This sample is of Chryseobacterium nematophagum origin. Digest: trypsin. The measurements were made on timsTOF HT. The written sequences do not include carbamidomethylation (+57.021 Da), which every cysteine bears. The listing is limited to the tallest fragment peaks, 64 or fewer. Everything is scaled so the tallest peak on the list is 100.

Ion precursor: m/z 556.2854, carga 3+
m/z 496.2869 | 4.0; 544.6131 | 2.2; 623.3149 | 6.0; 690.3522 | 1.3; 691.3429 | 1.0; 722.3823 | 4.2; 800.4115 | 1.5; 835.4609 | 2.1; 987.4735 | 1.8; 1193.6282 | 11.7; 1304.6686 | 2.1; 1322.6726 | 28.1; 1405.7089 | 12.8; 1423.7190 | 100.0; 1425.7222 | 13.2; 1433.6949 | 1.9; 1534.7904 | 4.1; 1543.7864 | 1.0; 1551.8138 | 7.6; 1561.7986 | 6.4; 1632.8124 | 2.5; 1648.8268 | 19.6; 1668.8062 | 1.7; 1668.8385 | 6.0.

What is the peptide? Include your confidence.
1. DKTESDRLVGEYVR - very strong, 99%

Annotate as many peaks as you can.
623.3149 (y5), 722.3823 (y6), 835.4609 (y7), 496.2869 (y8++), 1193.6282 (y10), 1322.6726 (y11), 1423.7190 (y12), 1551.8138 (y13), 1304.6686 (y11-H2O), 1405.7089 (y12-H2O), 1534.7904 (y13-NH3)

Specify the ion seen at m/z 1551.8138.
It is y13 at m/z 1551.8138: the last 13 residues (KTESDRLVGEYVR), charge 1+.

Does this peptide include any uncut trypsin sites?
The missed-cleavage count is 2, with no cut after K2 and R7.

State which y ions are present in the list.
y5, y6, y7, y8, y10, y11, y12 and y13.